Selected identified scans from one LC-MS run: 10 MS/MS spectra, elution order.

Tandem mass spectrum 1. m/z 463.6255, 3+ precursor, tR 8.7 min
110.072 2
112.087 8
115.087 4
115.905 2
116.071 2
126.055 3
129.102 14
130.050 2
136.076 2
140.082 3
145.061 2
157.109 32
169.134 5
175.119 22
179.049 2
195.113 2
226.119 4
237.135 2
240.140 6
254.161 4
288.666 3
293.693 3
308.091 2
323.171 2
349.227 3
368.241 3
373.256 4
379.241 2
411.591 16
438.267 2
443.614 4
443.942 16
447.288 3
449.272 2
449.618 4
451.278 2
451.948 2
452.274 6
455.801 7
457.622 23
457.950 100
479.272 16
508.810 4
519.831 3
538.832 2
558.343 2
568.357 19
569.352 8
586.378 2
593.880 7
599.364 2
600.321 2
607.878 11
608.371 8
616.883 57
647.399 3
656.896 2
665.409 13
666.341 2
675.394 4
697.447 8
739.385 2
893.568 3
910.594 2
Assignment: RPPQPVKGRVVR
Confidence: 0.99
Runners-up: none close
Mods: none
Peak identities:
| m/z | ion |
|---|---|
| 175.119 | y1 |
| 373.256 | y3 |
| 586.378 | y5 |
| 293.693 | y5++ |
| 910.594 | y8 |
| 455.801 | y8++ |
| 519.831 | y9++ |
| 568.357 | y10++ |
| 379.241 | y10+++ |
| 616.883 | y11++ |
| 411.591 | y11+++ |
| 254.161 | b2 |
| 479.272 | b4 |
| 240.140 | b4++ |
| 288.666 | b5++ |
| 675.394 | b6 |
| 508.810 | b9++ |
| 558.343 | b10++ |
| 607.878 | b11++ |
| 157.109 | y1-H2O |
| 569.352 | y5-NH3 |
| 697.447 | y6-NH3 |
| 349.227 | y6-NH3++ |
| 893.568 | y8-NH3 |
| 447.288 | y8-NH3++ |
| 608.371 | y11-NH3++ |
| 237.135 | b2-NH3 |
| 599.364 | b11-NH3++ |
| 451.278 | a4 |
| 647.399 | a6 |
| 457.622 | precursor-H2O+++ |
| 457.950 | precursor-NH3+++ |
| 195.113 | int PP |
| 226.119 | int PQ |
| 323.171 | int PPQ |
| 112.087 | imm R-NH3 |

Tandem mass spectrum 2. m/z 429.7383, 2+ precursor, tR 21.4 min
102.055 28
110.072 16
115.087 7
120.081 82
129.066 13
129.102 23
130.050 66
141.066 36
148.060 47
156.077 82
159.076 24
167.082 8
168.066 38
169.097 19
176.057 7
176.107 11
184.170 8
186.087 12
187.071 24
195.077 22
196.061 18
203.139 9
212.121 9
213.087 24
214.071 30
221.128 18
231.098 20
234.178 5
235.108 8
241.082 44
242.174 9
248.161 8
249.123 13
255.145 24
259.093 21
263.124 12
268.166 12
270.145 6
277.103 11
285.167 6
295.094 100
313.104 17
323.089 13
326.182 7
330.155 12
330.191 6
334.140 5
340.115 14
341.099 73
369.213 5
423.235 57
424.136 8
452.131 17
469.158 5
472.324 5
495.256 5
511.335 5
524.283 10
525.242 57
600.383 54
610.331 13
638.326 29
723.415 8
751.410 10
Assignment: EEGARLLA
Confidence: 0.85
Runners-up: none close
Mods: none
Peak identities:
| m/z | ion |
|---|---|
| 203.139 | y2 |
| 472.324 | y4 |
| 600.383 | y6 |
| 259.093 | b2 |
| 241.082 | b2-H2O |
| 525.242 | b5-H2O |
| 263.124 | b5-H2O++ |
| 638.326 | b6-H2O |
| 751.410 | b7-H2O |
| 102.055 | a1 |
| 231.098 | a2 |
| 285.167 | int GAR |
Probably co-isolated: ADFTPAVH, 2+, precursor 429.21. Ions: y1 156.077, b2 187.071, y2 255.145, y3 326.182, b3 334.140, y4 423.235, y5 524.283

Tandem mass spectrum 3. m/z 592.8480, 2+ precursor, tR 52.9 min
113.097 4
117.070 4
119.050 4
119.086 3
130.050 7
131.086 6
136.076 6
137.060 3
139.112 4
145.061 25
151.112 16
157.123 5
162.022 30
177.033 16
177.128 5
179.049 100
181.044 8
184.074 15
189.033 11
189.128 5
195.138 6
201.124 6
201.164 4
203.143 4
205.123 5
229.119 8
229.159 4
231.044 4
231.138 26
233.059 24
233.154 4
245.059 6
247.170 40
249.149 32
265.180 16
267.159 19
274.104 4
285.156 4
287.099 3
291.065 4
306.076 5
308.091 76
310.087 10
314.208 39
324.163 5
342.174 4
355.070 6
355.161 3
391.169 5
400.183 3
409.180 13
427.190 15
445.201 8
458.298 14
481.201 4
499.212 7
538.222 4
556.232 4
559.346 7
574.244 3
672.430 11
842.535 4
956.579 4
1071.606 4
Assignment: IDNGLLTPTLK
Confidence: 0.90
Runners-up: none close
Mods: none
Peak identities:
| m/z | ion |
|---|---|
| 458.298 | y4 |
| 559.346 | y5 |
| 672.430 | y6 |
| 842.535 | y8 |
| 956.579 | y9 |
| 1071.606 | y10 |
| 229.119 | b2 |
| 400.183 | b4 |
| 201.124 | a2 |

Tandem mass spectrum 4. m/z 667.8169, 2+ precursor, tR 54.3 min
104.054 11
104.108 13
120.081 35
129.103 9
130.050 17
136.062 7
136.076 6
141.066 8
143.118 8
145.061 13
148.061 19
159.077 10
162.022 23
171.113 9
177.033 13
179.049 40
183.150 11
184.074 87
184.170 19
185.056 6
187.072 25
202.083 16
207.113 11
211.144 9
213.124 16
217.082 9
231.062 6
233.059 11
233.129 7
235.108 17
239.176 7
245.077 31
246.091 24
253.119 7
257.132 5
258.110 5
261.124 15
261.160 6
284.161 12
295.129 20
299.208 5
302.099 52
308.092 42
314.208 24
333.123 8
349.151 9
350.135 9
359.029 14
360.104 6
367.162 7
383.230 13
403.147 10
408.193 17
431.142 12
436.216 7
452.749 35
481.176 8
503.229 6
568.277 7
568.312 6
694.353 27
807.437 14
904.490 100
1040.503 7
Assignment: ADDEPLGRVSFE
Confidence: 0.99
Runners-up: none close
Mods: none
Peak identities:
| m/z | ion |
|---|---|
| 148.061 | y1 |
| 295.129 | y2 |
| 694.353 | y6 |
| 807.437 | y7 |
| 904.490 | y8 |
| 452.749 | y8++ |
| 187.072 | b2 |
| 302.099 | b3 |
| 431.142 | b4 |
| 1040.503 | b10 |
| 130.050 | y1-H2O |
| 159.077 | a2 |
| 403.147 | a4 |
| 360.104 | int DDE |
| 120.081 | imm F |

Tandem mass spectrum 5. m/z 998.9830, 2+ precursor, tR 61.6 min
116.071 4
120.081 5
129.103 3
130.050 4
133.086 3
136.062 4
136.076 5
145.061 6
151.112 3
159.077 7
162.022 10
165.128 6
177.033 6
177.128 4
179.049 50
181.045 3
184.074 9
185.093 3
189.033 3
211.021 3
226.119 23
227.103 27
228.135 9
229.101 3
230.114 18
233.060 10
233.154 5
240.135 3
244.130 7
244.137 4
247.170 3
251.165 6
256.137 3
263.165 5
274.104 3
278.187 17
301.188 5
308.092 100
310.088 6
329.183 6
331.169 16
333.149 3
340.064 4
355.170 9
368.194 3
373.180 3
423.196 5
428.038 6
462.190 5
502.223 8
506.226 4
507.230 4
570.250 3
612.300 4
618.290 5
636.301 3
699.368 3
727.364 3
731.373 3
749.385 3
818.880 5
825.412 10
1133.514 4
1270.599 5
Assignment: TGAVGSYIYDKDPEGTVQP
Confidence: 0.90
Runners-up: none close
Mods: none
Peak identities:
| m/z | ion |
|---|---|
| 116.071 | y1 |
| 244.130 | y2 |
| 727.364 | y7 |
| 159.077 | b2 |
| 230.114 | b3 |
| 329.183 | b4 |
| 636.301 | b7 |
| 749.385 | b8 |
| 1270.599 | b12 |
| 226.119 | y2-H2O |
| 227.103 | y2-NH3 |
| 612.300 | y6-H2O |
| 368.194 | b5-H2O |
| 618.290 | b7-H2O |
| 731.373 | b8-H2O |
| 818.880 | b16-H2O++ |
| 301.188 | a4 |
| 228.135 | int GAV |
| 136.076 | imm Y |

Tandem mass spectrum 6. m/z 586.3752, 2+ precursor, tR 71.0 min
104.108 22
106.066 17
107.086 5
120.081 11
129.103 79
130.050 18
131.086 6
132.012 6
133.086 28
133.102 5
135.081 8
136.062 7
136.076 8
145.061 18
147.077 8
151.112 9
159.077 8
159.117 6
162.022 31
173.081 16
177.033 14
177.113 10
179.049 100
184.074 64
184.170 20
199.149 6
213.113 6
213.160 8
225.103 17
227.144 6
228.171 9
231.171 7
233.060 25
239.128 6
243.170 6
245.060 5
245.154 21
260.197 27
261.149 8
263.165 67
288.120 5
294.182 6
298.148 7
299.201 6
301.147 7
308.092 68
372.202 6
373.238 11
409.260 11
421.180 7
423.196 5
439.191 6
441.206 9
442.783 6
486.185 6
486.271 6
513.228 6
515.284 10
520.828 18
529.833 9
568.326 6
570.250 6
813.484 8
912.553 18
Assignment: TGEKVKAVVKL
Confidence: 0.90
Runners-up: none close
Mods: none
Peak identities:
| m/z | ion |
|---|---|
| 260.197 | y2 |
| 159.077 | b2 |
| 288.120 | b3 |
| 515.284 | b5 |
| 813.484 | b8 |
| 912.553 | b9 |
| 520.828 | b10++ |
| 243.170 | y2-NH3 |

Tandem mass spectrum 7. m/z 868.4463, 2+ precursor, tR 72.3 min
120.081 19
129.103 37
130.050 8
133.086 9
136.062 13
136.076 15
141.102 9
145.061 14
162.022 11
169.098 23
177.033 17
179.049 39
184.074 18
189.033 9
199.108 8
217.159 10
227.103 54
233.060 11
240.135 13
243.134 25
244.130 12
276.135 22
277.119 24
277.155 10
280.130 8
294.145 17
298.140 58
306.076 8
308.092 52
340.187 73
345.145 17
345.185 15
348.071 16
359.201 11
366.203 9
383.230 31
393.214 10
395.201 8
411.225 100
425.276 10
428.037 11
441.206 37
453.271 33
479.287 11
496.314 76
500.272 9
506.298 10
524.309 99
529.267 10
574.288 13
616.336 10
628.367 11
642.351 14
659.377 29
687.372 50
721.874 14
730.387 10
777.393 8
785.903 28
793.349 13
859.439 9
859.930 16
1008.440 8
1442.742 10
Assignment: KEIEKKLEEEGEQF
Confidence: 0.90
Runners-up: none close
Mods: none
Peak identities:
| m/z | ion |
|---|---|
| 294.145 | y2 |
| 500.272 | b4 |
| 628.367 | b5 |
| 1442.742 | b12 |
| 721.874 | b12++ |
| 785.903 | b13++ |
| 276.135 | y2-H2O |
| 277.119 | y2-NH3 |
| 240.135 | b2-H2O |
| 777.393 | b13-NH3++ |
| 859.439 | precursor-H2O++ |
| 859.930 | precursor-NH3++ |
| 120.081 | imm F |

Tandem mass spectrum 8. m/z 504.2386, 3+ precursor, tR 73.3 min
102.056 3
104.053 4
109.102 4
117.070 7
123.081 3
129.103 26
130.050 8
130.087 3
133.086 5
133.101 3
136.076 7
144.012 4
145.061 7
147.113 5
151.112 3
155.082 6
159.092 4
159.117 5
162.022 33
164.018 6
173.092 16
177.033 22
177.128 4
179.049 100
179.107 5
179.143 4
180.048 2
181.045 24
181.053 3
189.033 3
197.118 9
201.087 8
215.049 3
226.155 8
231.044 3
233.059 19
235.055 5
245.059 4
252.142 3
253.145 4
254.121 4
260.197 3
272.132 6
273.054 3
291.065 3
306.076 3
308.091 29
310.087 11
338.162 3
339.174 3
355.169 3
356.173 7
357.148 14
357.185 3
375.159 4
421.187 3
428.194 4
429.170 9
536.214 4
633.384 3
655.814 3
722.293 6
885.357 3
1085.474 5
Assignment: AEPKTVYWDRDM
Confidence: 0.90
Runners-up: none close
Mods: none
Peak identities:
| m/z | ion |
|---|---|
| 421.187 | y3 |
| 536.214 | y4 |
| 722.293 | y5 |
| 885.357 | y6 |
| 1085.474 | y8 |
| 655.814 | y10++ |
| 201.087 | b2 |
| 173.092 | a2 |
| 102.056 | imm E |
| 104.053 | imm M |
| 136.076 | imm Y |
| 159.092 | imm W |

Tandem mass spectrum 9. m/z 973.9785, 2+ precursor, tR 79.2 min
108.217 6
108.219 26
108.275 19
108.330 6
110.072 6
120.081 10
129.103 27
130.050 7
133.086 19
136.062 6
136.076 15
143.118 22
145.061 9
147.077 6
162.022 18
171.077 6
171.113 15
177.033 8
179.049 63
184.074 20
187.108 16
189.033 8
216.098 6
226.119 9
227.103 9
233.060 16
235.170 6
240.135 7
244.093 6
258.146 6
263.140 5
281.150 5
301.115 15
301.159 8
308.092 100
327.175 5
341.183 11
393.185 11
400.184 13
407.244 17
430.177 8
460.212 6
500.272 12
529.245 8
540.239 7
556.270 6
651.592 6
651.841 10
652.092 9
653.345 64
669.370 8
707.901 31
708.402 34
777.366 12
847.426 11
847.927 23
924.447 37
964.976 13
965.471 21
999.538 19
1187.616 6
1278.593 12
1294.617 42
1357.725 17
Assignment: [Acetyl]-SGGGVIRGPAGNNDCRIYV
Confidence: 0.90
Runners-up: none close
Mods: acetylation on the N-terminus
Peak identities:
| m/z | ion |
|---|---|
| 281.150 | y2 |
| 653.345 | y5 |
| 1278.593 | y12 |
| 130.050 | b1 |
| 244.093 | b3 |
| 301.115 | b4 |
| 400.184 | b5 |
| 669.370 | b7 |
| 1294.617 | b14 |
| 777.366 | b16++ |
| 263.140 | y2-H2O |
| 216.098 | a3 |
| 964.976 | precursor-H2O++ |
| 965.471 | precursor-NH3++ |
| 226.119 | int GPA |
| 136.076 | imm Y |

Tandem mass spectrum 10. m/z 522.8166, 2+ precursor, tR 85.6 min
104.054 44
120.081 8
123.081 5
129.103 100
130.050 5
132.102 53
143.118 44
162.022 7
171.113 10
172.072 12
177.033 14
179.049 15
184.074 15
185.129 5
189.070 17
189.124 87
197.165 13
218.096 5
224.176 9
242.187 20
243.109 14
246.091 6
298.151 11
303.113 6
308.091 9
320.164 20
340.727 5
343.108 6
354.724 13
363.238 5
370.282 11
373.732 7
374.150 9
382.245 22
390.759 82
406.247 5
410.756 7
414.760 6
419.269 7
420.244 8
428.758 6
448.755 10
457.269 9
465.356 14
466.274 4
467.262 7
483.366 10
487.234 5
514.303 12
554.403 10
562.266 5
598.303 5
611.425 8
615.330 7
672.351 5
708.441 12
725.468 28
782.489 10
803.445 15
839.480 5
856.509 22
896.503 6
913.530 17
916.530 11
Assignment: KLKIAGNMGL
Confidence: 0.99
Runners-up: none close
Mods: none
Peak identities:
| m/z | ion |
|---|---|
| 132.102 | y1 |
| 189.124 | y2 |
| 320.164 | y3 |
| 562.266 | y6 |
| 803.445 | y8 |
| 916.530 | y9 |
| 242.187 | b2 |
| 370.282 | b3 |
| 483.366 | b4 |
| 554.403 | b5 |
| 611.425 | b6 |
| 725.468 | b7 |
| 363.238 | b7++ |
| 856.509 | b8 |
| 428.758 | b8++ |
| 913.530 | b9 |
| 457.269 | b9++ |
| 171.113 | y2-H2O |
| 224.176 | b2-H2O |
| 465.356 | b4-H2O |
| 708.441 | b7-NH3 |
| 354.724 | b7-NH3++ |
| 839.480 | b8-NH3 |
| 420.244 | b8-NH3++ |
| 896.503 | b9-NH3 |
| 448.755 | b9-NH3++ |
| 514.303 | precursor-NH3++ |
| 172.072 | int GN |
| 185.129 | int IA |
| 189.070 | int MG |
| 218.096 | int NM-CO |
| 243.109 | int AGN |
| 246.091 | int NM |
| 303.113 | int GNM |
| 374.150 | int AGNM |
| 104.054 | imm M |

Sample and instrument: Derived from Mus musculus. Digestion: none; peptides measured without protease treatment. The experiment used HCD for fragmentation.